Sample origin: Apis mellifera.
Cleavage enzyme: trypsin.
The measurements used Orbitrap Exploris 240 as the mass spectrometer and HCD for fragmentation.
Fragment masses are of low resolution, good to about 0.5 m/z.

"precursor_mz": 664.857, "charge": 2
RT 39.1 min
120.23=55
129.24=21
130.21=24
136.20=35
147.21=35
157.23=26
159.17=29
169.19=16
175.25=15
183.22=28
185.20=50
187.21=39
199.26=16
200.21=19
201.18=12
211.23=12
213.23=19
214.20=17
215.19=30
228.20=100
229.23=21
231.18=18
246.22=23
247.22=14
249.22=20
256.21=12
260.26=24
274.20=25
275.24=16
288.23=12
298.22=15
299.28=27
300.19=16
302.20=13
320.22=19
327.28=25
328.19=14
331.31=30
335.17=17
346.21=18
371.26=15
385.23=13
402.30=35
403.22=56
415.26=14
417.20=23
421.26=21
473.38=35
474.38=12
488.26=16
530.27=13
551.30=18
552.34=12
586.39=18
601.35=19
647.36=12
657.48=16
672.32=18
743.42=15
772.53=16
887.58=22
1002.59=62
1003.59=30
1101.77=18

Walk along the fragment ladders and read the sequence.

In neutral form, the 2+ precursor at m/z 664.857 has a mass of 1327.699 Da.

For the y series, read from the C-terminus and start from water plus a proton (19.018):
y1 147.21: +128.19 = K/Q
y2 260.26: +113.05 = L/I
y3 331.31: +71.05 = A
y4 402.30: +70.99 = A
y5 473.38: +71.08 = A
y6 586.39: +113.01 = L/I
y7 657.48: +71.09 = A
y8 772.53: +115.05 = D
y9 887.58: +115.05 = D
y10 1002.59: +115.01 = D
y11 1101.77: +99.18 = V
Step from the last y ion to MH+: 226.94 = perhaps A + R, or K/Q + V, or L/I + N (order unknown)

b series, N-terminal residue first, counted from a proton (1.007):
b ion 228.20: +227.19 = perhaps A + R, or K/Q + V, or L/I + N (order unknown)
b ion 327.28: +99.08 = V
b ion 672.32: +345.04 = a gap of unknown composition
b ion 743.42: +71.10 = A

So far the sequence reads {227.19}VDDDALAAAL(K/Q), with masses in place of the unread parts. Leu and Ile weigh the same, so both are written L.

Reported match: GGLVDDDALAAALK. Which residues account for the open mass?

GGL accounts for the 227.19 gap (calc. 227.127).
Whole peptide: calculated 1327.698 Da, measured 1327.699.

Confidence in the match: 0.99
Explained peaks:
mz,ion
129.24,y1-H2O+
147.21,y1+
200.21,a3+
228.20,b3+
260.26,y2+
299.28,a4+
327.28,b4+
331.31,y3+
402.30,y4+
473.38,y5+
474.38,y5+ M+1
586.39,y6+
657.48,y7+
672.32,b7+
743.42,b8+
772.53,y8+
887.58,y9+
1002.59,y10+
1003.59,y10+ M+1
1101.77,y11+